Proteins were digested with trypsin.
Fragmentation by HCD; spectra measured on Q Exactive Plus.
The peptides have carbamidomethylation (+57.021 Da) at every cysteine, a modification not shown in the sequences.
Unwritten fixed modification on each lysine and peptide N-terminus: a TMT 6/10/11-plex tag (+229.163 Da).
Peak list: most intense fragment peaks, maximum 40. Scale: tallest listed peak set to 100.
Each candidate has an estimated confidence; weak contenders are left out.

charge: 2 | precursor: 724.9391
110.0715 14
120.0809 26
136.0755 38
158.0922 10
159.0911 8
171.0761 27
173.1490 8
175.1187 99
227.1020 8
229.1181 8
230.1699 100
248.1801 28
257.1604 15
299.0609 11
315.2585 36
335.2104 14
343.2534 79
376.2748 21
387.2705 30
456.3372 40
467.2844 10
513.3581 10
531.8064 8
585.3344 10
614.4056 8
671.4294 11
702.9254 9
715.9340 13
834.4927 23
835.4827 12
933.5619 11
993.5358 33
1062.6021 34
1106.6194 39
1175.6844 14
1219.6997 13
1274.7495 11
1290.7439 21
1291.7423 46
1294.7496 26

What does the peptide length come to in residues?
Residue count: 11.

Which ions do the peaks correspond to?
175.1187 -> y1; 387.2705 -> y3; 993.5358 -> y9; 1106.6194 -> y10; 343.2534 -> b1; 456.3372 -> b2; 513.3581 -> b3; 614.4056 -> b4; 671.4294 -> b5; 834.4927 -> b6; 933.5619 -> b7; 1062.6021 -> b8; 1175.6844 -> b9; 1274.7495 -> b10; 158.0922 -> y1-NH3; 257.1604 -> y2-NH3; 315.2585 -> a1; 715.9340 -> precursor-H2O(2+); 229.1181 -> int(VE); 136.0755 -> Y immonium; 230.1699 -> tag ion

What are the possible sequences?
LLGTGYVELVR
Confidence in the match: near certain, 99%

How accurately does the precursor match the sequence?
With a calculated m/z of 724.9374, the error comes to +2.4 ppm.

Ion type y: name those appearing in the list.
y1, y3, y9 and y10.